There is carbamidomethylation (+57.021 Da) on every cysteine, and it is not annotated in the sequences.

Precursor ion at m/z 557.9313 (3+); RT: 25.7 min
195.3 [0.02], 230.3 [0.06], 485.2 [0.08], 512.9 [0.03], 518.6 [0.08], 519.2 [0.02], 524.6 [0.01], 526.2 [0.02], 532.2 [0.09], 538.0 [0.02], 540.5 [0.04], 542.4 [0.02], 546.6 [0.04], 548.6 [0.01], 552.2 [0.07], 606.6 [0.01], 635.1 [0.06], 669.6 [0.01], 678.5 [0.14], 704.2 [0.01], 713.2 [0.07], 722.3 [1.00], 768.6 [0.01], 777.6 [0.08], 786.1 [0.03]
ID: TQSSGQDGRSHEQVR 0.99
Modifications: none | Mass error: -0.0 ppm | Explained intensity: 71% | Backbone bonds with an ion: 5 of 14 | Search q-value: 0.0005 | Protein match: Phosphatidylinositol 4-phosphate 5-kinase type-1 gamma isoform X1 (PIP5K1C, A0ABM5ELM6) | Residues: 578-592 | Measured neutral mass: 1670.772 Da | Stretches of unproven order: G5-D7, G8-R15
Annotation: 485.2 -> y8++; 635.1 -> y11++; 678.5 -> y12++; 722.3 -> y13++; 786.1 -> y14++; 230.3 -> b2; 552.2 -> precursor-H2O+++

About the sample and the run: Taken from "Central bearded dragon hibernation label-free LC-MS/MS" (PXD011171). The sample is from Pogona vitticeps. Proteolytic enzyme: trypsin. The peptides were measured on Orbitrap Fusion Lumos. Expect fragment mass errors of up to 0.5 m/z.